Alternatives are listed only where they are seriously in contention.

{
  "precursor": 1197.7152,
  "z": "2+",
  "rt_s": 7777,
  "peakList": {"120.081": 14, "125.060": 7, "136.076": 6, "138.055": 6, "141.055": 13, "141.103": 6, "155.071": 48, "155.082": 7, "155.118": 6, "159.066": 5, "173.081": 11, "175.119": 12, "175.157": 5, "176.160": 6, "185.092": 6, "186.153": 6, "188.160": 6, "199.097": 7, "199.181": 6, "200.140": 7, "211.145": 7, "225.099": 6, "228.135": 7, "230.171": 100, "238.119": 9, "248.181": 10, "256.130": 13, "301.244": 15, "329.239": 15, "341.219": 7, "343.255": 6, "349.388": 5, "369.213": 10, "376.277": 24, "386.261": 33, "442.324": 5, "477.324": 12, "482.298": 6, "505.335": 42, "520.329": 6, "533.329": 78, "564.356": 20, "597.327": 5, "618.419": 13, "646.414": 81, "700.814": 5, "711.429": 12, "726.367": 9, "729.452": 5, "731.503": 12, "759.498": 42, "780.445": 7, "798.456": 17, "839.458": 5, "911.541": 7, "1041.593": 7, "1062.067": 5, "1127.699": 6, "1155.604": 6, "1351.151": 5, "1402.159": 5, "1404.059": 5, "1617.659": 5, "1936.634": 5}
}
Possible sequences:
1. [+229.1629]-VGFLLPSAIINEISFSTK[+229.1629], firm, 99%
Mods: a TMT 6/10/11-plex tag on the N-terminus and a TMT 6/10/11-plex tag on K18 | Elemental formula: C107[13C]8H186N22[15N]2O30 | Calculated mass: 2393.3976 Da | Explained intensity: 69% | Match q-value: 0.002 | Protein's organism: Mus musculus | Neutral mass: 2393.416 Da | Order taken from the database: P6-I9, I10-E12
Fragment ions: 120.081 is immonium F | 185.092 is internal PS | 200.140 is internal IN-CO | 211.145 is internal LP | 228.135 is internal IN | 230.171 is tag ion | 238.119 is internal PSA-H2O | 256.130 is internal PSA | 301.244 is a1+ | 329.239 is b1+ | 341.219 is internal IIN | 369.213 is internal LPSA | 376.277 is y1+ | 386.261 is b2+ | 477.324 is y2+ | 482.298 is internal PSAII | 505.335 is a3+ | 533.329 is b3+ | 564.356 is y3+ | 618.419 is a4+ | 646.414 is b4+ | 711.429 is y4+ | 731.503 is a5+ | 759.498 is b5+ | 780.445 is y5-H2O+ | 798.456 is y5+ | 911.541 is y6+ | 1127.699 is b9+

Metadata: Organism: Mus musculus. Conditions of this sample: material: spinal cord, Triton X-100 insoluble fraction; extract: 0.5% Triton X-100 insoluble fraction. Proteins were digested with trypsin. Instrument: Orbitrap Fusion Lumos.